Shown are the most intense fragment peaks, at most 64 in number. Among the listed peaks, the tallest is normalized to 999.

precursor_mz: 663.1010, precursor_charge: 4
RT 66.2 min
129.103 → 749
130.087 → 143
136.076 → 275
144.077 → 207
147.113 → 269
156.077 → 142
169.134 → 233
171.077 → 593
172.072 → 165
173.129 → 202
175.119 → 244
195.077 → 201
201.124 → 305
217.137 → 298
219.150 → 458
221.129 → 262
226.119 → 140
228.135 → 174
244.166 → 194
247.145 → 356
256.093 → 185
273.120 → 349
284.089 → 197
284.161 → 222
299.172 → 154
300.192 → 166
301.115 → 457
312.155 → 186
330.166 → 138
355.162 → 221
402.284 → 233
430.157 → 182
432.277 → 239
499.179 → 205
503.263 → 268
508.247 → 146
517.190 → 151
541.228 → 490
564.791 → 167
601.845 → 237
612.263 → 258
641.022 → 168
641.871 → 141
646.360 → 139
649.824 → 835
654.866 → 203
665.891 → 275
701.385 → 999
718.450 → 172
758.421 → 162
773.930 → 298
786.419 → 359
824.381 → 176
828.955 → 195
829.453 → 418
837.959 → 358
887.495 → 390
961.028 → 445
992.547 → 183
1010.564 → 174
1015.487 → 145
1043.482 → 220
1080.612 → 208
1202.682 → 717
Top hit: (cam)-NEESLVFVQTDKPIYKPEQTVK
Assignment confidence: 65%
Close rivals: NE(cam)ESLVFVQTDKPIYKPEQTVK, 15%
Localization is not certain.
Precursor neutral mass: 2648.375 Da
Ions assigned (first sequence):
  147.113 y1
  701.385 y6
  992.547 y8
  1202.682 y10
  601.845 y10++
  665.891 y11++
  773.930 y13++
  837.959 y14++
  887.495 y15++
  961.028 y16++
  641.022 y16+++
  1010.564 y17++
  172.072 b1
  301.115 b2
  430.157 b3
  517.190 b4
  129.103 y1-H2O
  130.087 y1-NH3
  828.955 y14-H2O++
  829.453 y14-NH3++
  284.089 b2-NH3
  499.179 b4-H2O
  612.263 b5-H2O
  144.077 a1
  273.120 a2
  173.129 int(SL-CO)
  201.124 int(SL)
  219.150 int(VF-CO)
  228.135 int(VQ)
  247.145 int(VF)
  300.192 int(SLV)
  312.155 int(ESL-H2O)
  330.166 int(ESL)
  355.162 int(PEQ)
  136.076 Y immonium

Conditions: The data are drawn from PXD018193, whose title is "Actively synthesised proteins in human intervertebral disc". organism=Homo sapiens. Sample details: material: nucleus pulposus; clinical group: adolescent idiopathic scoliosis (young, non-degenerated); treatment: ex vivo explant culture with heavy arginine and lysine in hypoxia (1% oxygen); time: 7 days; medium: arginine- and lysine-free alpha-MEM with 10% dialysed FBS, Arg6 and Lys4. Proteins were proteolysed with trypsin. The peptide ions were fragmented by HCD; the mass spectrometer was Orbitrap Fusion Lumos.